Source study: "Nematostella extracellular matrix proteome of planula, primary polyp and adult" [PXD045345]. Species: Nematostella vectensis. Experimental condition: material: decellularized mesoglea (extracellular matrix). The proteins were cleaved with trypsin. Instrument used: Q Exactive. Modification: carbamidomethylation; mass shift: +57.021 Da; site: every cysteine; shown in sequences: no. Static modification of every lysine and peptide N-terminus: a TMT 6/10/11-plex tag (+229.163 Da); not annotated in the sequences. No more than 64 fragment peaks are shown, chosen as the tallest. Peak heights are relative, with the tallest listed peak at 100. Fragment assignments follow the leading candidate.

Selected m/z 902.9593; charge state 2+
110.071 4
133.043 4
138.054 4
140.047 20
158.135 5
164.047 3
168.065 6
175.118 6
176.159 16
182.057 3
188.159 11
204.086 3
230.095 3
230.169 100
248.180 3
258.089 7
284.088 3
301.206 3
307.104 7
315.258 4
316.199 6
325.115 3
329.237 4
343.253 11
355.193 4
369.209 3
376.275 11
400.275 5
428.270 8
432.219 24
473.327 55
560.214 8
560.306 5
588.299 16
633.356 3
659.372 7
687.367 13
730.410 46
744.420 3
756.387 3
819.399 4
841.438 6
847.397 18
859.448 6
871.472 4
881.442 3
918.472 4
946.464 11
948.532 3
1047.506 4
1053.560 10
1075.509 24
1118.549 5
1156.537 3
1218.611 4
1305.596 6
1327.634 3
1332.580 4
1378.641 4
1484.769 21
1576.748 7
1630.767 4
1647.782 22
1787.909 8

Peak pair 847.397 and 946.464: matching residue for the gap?
A gap of 99.067 fits valine (V), residue mass 99.068.

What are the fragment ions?
376.275 → y1
473.327 → y2
633.356 → y3
730.410 → y4
859.448 → y5
1118.549 → y7
428.270 → b2
588.299 → b3
687.367 → b4
847.397 → b5
946.464 → b6
1075.509 → b7
1332.580 → b9
841.438 → y5-H2O
400.275 → a2
560.306 → a3
659.372 → a4
819.399 → a5
918.472 → a6
1047.506 → a7
133.043 → immonium C(cam)
230.169 → tag ion

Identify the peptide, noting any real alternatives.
{"PTCVCVEPCPK": "near certain"}

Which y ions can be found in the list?
y1, y2, y3, y4, y5 and y7.

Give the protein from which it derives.
Kazal-like domain-containing protein (NEMVEDRAFT_v1g107508, A7S7B8), residues 201 to 211; it is shared, with other genes numbering 1.

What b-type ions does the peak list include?
b2, b3, b4, b5, b6, b7 and b9.

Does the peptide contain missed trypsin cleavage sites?
None were missed.